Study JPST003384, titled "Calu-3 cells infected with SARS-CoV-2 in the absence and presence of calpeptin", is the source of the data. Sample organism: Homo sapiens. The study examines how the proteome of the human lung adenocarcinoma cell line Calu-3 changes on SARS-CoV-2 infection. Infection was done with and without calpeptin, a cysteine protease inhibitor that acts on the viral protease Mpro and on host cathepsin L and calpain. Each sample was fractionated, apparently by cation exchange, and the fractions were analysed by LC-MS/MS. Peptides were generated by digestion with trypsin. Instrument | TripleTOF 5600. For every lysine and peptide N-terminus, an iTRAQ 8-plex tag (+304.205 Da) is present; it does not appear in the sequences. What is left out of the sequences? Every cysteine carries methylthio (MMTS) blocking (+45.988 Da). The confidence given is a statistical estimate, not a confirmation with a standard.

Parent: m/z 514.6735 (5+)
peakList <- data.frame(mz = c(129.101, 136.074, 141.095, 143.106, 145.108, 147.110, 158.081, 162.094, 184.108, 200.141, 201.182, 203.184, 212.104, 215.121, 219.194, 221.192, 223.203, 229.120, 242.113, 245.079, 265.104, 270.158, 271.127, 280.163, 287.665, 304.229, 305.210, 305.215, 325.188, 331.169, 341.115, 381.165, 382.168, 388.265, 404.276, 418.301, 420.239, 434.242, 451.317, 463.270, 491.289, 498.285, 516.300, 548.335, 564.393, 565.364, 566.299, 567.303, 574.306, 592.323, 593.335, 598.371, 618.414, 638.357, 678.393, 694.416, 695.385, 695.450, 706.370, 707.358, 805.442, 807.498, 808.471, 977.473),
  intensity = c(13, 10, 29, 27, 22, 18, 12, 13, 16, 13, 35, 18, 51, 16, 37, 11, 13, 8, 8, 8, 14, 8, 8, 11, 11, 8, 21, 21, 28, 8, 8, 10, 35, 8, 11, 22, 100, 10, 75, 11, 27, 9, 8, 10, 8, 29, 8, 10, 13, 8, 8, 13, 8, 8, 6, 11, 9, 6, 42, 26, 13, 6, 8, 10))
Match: DATNVGDEGGFAPNILENK (almost certain)
Modifications: only the fixed ones | Formula: C97[13C]14H177N29[15N]2O38 | Calculated mass: 2568.3281 Da | Precursor error: +1.2 ppm | Share of listed intensity explained: 34% | Cleavages seen: 9 of 18 | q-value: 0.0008 | From protein: Alpha-enolase (ENO1, P06733) | Location: 203-221 | Organism: Homo sapiens | Order not fixed by the main ion series: A2-T3, G6-D7, E8-I15
Identified fragments: 305.215 whole tag; 325.188 PNI internal; 420.239 b1; 451.317 y1; 548.335 y2-NH3; 565.364 y2; 574.306 b3-H2O; 592.323 b3; 593.335 y8-NH3^2+; 694.416 y3; 695.385 y10-NH3^2+; 706.370 b4; 805.442 b5; 807.498 y4; 977.473 b7